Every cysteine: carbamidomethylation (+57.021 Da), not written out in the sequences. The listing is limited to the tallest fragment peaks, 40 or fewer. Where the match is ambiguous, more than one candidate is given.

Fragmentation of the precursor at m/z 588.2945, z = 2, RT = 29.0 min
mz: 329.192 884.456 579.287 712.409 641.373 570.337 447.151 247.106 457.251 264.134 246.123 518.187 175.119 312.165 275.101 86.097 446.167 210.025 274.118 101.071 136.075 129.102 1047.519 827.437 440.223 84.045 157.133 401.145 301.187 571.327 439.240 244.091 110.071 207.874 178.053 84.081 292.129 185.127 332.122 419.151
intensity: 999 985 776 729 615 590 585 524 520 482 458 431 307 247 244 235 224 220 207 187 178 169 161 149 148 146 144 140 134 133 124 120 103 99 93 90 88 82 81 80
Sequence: QYGDAAIQPGR - confident, 99%
Formula: C50H78N16O17
Monoisotopic mass: 1174.5731 Da
Precursor error: +1.2 ppm
Explained intensity: 81%
From protein: Phenylalanine--tRNA ligase beta subunit (pheT, A0A9R0UB49)
Protein positions: 416-426
Organism: Amycolatopsis mediterranei
Measured neutral mass: 1174.574 Da
Order taken from the database: P9-G10
Fragment assignments: Q-NH3 immonium at 84.045; L/I immonium at 86.097; a1 at 101.071; Y immonium at 136.075; int. AI-CO at 157.133; y1 at 175.119; int. AI at 185.127; int. GDA at 244.091; a2 at 264.134; b2-H2O at 274.118; b2-NH3 at 275.101; b2 at 292.129; y3-NH3 at 312.165; y3 at 329.192; b3-NH3 at 332.122; y4-H2O at 439.240; y4-NH3 at 440.223; b4-H2O at 446.167; b4-NH3 at 447.151; y4 at 457.251; b5-NH3 at 518.187; y5 at 570.337; prec-H2O++ at 579.287; y6 at 641.373; y7 at 712.409; y8 at 827.437; y9 at 884.456; y10 at 1047.519

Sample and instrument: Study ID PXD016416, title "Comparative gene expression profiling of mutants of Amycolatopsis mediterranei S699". The material is from Amycolatopsis mediterranei S699. Sample conditions: material: cells. The proteins were cleaved with trypsin. Instrument = Q Exactive.